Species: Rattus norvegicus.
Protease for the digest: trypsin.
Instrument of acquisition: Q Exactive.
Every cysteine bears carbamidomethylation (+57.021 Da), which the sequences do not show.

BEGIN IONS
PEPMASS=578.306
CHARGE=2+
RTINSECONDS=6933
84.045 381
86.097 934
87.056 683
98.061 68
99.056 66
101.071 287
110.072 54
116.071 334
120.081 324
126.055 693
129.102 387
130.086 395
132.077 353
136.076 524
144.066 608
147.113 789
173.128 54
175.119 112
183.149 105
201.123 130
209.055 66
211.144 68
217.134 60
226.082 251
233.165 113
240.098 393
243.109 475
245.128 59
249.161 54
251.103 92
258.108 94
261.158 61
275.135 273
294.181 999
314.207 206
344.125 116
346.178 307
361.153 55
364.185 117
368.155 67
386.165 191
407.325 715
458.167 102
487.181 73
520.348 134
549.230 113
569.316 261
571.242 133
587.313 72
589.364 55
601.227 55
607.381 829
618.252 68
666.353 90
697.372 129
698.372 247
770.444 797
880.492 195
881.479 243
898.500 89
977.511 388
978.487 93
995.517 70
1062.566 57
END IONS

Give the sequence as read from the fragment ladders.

The precursor appears at m/z 578.306 with charge 2+; its neutral mass is 1154.597 Da.

y ladder, starting at 19.018 for water plus a proton, read from the C-terminus:
y1 147.113: +128.095 = K
y2 294.181: +147.068 = F
y4 520.348: +226.167 = tentatively L/I + L/I
y5 607.381: +87.033 = S
y6 770.444: +163.063 = Y
y7 898.500: +128.056 = Q
Remainder from the last y ion to MH+: 257.10 = possibly A + W, or E + Q (order not shown)

The b series goes from the N-terminus, and its starting value is a proton (1.007):
b1 144.066: +143.059 = T with the terminal +42.01
b2 258.108: +114.042 = N
b3 386.165: +128.057 = Q
b4 549.230: +163.065 = Y

Reading, N- to C-terminus: [+42.0106]-TNQYS(226.167 Da)FK (unresolved stretches are given as masses).

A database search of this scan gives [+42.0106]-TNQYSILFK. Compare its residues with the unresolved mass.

Gap 226.167 -> IL (226.168)
The whole peptide comes to 1154.597 Da, against 1154.597 measured.

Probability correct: 0.99
Peak annotations:
| m/z | ion |
|---|---|
| 84.045 | Q-NH3 immonium |
| 86.097 | L/I immonium |
| 87.056 | N immonium |
| 101.071 | Q immonium |
| 116.071 | a1+ |
| 120.081 | F immonium |
| 129.102 | y1-H2O+ |
| 130.086 | y1-NH3+ |
| 136.076 | Y immonium |
| 144.066 | b1+ |
| 147.113 | y1+ |
| 173.128 | int SI-CO |
| 201.123 | int SI |
| 233.165 | int LF-CO |
| 240.098 | b2-H2O+ |
| 243.109 | int NQ |
| 251.103 | int YS |
| 258.108 | b2+ |
| 261.158 | int LF |
| 294.181 | y2+ |
| 314.207 | int SIL |
| 346.178 | int YSI-H2O |
| 364.185 | int YSI |
| 368.155 | b3-H2O+ |
| 386.165 | b3+ |
| 520.348 | y4+ |
| 549.230 | b4+ |
| 607.381 | y5+ |
| 618.252 | b5-H2O+ |
| 770.444 | y6+ |
| 880.492 | y7-H2O+ |
| 881.479 | y7-NH3+ |
| 898.500 | y7+ |
| 995.517 | y8-NH3+ |